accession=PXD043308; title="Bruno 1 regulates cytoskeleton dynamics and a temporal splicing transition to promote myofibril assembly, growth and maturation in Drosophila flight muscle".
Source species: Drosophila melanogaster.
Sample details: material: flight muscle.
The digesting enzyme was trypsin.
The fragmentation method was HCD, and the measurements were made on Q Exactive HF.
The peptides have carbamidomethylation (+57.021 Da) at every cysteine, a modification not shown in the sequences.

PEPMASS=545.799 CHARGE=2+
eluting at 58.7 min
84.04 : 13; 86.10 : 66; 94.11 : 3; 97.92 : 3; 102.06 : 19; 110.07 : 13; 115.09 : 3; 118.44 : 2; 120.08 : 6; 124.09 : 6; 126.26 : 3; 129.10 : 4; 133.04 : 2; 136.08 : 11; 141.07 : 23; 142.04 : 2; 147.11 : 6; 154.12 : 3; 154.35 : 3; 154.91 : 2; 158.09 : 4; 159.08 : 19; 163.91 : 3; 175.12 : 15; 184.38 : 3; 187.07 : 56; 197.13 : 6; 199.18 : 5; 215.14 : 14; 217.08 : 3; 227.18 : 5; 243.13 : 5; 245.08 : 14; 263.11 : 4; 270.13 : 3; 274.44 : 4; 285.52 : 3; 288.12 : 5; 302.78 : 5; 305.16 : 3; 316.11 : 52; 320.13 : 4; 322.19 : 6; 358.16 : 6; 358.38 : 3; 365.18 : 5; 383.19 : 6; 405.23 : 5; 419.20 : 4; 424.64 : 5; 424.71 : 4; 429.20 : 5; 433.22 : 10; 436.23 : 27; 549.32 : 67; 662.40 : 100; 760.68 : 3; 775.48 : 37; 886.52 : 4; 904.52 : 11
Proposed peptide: ADEILLNFR
Certainty: 99%
Competing matches: none
Formula: C49H79N13O15
Calculated mass: 1089.5819 Da
Explained intensity: 75%
Bonds covered: 7 of 8
Protein: Paramyosin, short form (Prm, P35416)
Position in protein: 87-95
Taxon: Drosophila melanogaster
Ion assignments: y1 175.12, y2 322.19, y3 436.23, y4 549.32, y5 662.40, y6 775.48, y7 904.52, b2 187.07, b3 316.11, b4 429.20, y1-NH3 158.09, y2-NH3 305.16, y3-NH3 419.20, y7-H2O 886.52, a2 159.08, a3 288.12, int IL-CO 199.18, int DE-CO 217.08, int IL 227.18, int DE 245.08, int DEI 358.16, imm. E-H2O 84.04, imm. L/I 86.10, imm. E 102.06, imm. F 120.08